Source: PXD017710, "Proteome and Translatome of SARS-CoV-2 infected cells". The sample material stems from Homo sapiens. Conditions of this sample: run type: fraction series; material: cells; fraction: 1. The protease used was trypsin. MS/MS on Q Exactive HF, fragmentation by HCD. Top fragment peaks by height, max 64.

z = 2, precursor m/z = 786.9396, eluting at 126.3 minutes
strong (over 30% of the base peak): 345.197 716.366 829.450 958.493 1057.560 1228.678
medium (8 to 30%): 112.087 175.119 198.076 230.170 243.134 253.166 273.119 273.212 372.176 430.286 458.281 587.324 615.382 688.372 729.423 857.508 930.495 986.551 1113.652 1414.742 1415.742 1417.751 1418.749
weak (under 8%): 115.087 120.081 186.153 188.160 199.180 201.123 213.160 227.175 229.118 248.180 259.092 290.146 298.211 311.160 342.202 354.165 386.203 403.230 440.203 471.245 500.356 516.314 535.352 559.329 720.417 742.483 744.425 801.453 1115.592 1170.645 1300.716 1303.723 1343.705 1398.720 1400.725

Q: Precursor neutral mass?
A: First m/z − 1.00728, then × 2: 1571.865 Da.

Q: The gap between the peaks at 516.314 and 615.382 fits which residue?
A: The residue matching the gap of 99.068 is valine (V), residue mass 99.068.

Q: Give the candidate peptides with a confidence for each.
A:
#1 [TMT6plex]-DLEELEVILRD (firm, 99%)

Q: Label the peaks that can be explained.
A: Imm-R-NH3 112.087, IL-CO internal 199.180, EV-CO internal 201.123, VI internal 213.160, IL internal 227.175, EV internal 229.118, tag ion 230.170, LE internal 243.134, EE internal 259.092, y2-NH3+ 273.119, y2+ 290.146, LEV internal 342.202, b1+ 345.197, LEE-H2O internal 354.165, LEE internal 372.176, y3-NH3+ 386.203, y3+ 403.230, a2+ 430.286, b2+ 458.281, ELEV internal 471.245, y4+ 516.314, a3+ 559.329, b3+ 587.324, y5+ 615.382, a4+ 688.372, b4+ 716.366, b10++ 720.417, y6+ 744.425, a5+ 801.453, b5+ 829.450, y7+ 857.508, a6+ 930.495, b6+ 958.493, y8+ 986.551, b7+ 1057.560, y9+ 1115.592, b8+ 1170.645, y10+ 1228.678

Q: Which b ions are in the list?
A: b1, b2, b3, b4, b5, b6, b7, b8 and b10.

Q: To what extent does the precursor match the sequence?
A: Calculation gives m/z 786.9377, hence an error of +2.4 ppm.

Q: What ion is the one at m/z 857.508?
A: You are looking at y7+ at m/z 857.508, which corresponds to the last 7 residues (LEVILRD), charge 1+.

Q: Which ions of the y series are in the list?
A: y2, y3, y4, y5, y6, y7, y8, y9 and y10.